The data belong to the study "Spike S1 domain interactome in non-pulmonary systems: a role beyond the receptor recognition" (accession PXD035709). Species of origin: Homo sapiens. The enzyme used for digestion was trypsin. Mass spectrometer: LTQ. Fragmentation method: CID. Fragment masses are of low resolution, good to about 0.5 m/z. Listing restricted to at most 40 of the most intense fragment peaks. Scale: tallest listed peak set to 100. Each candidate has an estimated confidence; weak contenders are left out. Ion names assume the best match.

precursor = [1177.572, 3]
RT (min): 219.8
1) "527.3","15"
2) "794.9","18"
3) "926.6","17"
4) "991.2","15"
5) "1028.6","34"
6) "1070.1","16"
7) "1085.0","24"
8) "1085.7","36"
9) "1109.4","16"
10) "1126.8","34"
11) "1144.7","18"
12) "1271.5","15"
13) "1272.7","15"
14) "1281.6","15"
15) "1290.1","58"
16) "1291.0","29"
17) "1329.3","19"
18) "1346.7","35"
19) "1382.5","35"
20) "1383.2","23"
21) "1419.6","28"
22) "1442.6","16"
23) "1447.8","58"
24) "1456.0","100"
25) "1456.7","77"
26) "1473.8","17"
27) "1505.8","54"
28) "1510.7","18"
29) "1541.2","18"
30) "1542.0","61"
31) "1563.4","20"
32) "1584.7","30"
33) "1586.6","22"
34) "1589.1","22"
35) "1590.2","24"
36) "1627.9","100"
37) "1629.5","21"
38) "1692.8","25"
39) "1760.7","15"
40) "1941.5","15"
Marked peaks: y9 1028.6, y11 +ED 1272.7, y12 +F 1419.6, y20++ 1126.8, y25++ 1382.5, y26++ +M(+15.99) 1456.0, y27++ +V 1505.8, y28++ +A 1541.2, y29++ +S 1584.7, b29++ 1589.1, y23-H2O++ 1281.6, b19-H2O++ 991.2, b31++ or y31++ 1692.8
ID: FQSSAVM(+15.99)ALQEASEAYLVGLFEDTN(+0.98)LC(+57.02)AIHAK
Confidence in the match: tentative, 50%
Next best: FQSSAVM(+15.99)ALQEASEAYLVGLFEDTNLC(+57.02)AIHAK with an M+1 precursor [speculative, 20%]
Either deamidation, or the instrument picked a heavier isotope.